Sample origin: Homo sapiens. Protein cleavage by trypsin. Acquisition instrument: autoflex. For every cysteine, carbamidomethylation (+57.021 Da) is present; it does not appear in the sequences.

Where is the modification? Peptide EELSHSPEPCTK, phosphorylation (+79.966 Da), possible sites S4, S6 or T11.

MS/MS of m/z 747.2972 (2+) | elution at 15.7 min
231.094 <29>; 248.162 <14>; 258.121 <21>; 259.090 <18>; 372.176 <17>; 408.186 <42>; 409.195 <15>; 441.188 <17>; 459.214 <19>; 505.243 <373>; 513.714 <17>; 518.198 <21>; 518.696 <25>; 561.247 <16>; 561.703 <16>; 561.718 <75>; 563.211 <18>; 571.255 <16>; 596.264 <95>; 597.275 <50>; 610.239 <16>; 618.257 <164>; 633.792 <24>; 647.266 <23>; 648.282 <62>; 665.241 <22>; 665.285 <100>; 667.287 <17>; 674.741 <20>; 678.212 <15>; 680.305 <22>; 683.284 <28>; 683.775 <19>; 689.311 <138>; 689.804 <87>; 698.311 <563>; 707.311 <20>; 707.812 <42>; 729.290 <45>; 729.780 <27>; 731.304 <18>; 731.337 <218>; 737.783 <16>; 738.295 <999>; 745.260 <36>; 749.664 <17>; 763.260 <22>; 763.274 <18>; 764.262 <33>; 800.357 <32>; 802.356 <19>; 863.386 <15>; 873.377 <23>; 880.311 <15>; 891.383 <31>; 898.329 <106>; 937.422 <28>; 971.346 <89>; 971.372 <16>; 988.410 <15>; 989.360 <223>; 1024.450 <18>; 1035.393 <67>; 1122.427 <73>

Modification site S6, peptide EELSHS[Phospho]PEPCTK. Ion(s) b5 at 596.264, y7 at 898.329 and y8 at 1035.393: match for S6, no match for S4. It is S6, and not T11, that fits y4 at 505.243, y6 at 731.337 and b8 at 989.360.

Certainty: 0.99
Fragment annotation:
* 248.162 = y2
* 408.186 = y3
* 505.243 = y4
* 731.337 = y6
* 898.329 = y7
* 1035.393 = y8
* 518.198 = y8++
* 1122.427 = y9
* 561.718 = y9++
* 618.257 = y10++
* 259.090 = b2
* 372.176 = b3
* 459.214 = b4
* 596.264 = b5
* 763.260 = b6
* 989.360 = b8
* 800.357 = y7-H3PO4
* 880.311 = y7-H2O
* 937.422 = y8-H3PO4
* 1024.450 = y9-H3PO4
* 633.792 = y11-H3PO4++
* 665.285 = b6-H3PO4
* 745.260 = b6-H2O
* 891.383 = b8-H3PO4
* 971.346 = b8-H2O
* 665.241 = b11-H2O++
* 231.094 = a2
* 698.311 = precursor-H3PO4++
* 738.295 = precursor-H2O++
* 518.696 = y8++ iso1